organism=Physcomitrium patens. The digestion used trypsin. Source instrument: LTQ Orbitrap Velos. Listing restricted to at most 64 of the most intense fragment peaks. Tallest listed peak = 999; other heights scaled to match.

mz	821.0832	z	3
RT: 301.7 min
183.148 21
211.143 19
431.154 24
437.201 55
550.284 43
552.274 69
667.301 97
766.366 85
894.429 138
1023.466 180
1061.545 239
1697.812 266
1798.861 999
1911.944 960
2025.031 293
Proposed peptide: (-17.03)-QEVPLITGRFNSLEQVDEFTR
Estimated probability: 99%
Error: -0.3 ppm; Intensity explained: 99%; Cleavages seen: 10 of 20; Protein match: Cytochrome b559 subunit alpha (psbE, Q6YXL9); Protein positions: 61-81; Species: Physcomitrium patens; Neutral mass: 2460.228 Da; Residues the ladder does not order: Q1-V3, G8-L13, E18-R21
Identified fragments: 1798.861 (y15); 1911.944 (y16); 2025.031 (y17); 1697.812 (y14); 1061.545 (y18++); 1023.466 (y8); 894.429 (y7); 667.301 (y5); 766.366 (y6); 552.274 (y4); 437.201 (b4); 550.284 (b5); 183.148 (internal PL-CO); 211.143 (internal PL)